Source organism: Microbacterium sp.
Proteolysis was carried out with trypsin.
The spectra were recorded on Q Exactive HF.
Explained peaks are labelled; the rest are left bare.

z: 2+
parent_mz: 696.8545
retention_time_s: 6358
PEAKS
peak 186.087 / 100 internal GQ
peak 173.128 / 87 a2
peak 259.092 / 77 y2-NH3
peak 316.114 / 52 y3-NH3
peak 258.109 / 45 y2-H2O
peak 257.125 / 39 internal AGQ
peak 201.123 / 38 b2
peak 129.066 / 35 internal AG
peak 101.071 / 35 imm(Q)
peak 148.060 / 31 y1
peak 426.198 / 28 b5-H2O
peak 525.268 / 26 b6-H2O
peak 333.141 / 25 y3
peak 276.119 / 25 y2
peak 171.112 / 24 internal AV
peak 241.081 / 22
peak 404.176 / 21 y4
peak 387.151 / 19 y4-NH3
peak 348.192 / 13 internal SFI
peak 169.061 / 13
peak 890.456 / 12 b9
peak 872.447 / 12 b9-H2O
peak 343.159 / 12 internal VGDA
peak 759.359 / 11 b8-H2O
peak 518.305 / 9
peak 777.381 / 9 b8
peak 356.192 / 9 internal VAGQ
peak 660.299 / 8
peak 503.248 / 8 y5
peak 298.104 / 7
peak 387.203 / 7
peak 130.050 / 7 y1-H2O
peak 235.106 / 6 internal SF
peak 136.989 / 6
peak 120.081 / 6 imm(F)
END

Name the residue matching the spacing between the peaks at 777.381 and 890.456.
Taking the difference yields 113.075, in agreement with leucine or isoleucine (L/I), residue mass 113.084.

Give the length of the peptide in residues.
Length: 14 residues.

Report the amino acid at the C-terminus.
It is glutamate (E).

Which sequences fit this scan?
TVGDAVSFIVAGQE
Est. probability: 99%